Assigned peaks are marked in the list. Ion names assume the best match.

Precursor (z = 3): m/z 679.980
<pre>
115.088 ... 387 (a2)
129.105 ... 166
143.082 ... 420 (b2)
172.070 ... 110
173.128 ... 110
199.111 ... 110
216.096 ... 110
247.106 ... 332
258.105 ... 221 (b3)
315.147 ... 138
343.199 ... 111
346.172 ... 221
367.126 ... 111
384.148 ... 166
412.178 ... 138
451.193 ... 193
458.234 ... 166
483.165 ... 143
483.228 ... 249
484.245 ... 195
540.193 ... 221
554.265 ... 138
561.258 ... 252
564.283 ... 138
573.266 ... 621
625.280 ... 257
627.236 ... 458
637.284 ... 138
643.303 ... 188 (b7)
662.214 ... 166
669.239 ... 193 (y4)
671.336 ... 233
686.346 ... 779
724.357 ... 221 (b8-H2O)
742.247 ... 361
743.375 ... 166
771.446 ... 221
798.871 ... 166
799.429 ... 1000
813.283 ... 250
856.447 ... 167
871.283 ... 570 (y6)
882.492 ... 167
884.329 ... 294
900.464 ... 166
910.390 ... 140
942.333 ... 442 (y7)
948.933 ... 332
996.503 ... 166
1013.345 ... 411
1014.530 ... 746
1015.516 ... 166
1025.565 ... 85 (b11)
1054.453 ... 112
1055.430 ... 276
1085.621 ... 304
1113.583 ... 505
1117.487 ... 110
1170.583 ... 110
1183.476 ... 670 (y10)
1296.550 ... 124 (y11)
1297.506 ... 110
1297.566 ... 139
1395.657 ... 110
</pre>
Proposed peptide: AADGQTVVIGLAADSGC[Glutathione]GK [0.85]
PTMs: glutathionylation on C17; Backbone bonds with an ion: 9 of 18; Precursor neutral mass: 2036.918 Da; Order not fixed by the main ion series: G4-V7, G10-L11, D14-S15, G16-K19

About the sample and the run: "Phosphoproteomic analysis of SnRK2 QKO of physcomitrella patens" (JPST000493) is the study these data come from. Experimental condition: organism: Physcomitrella patens. Digestion enzyme: trypsin. Instrument = TripleTOF 5600.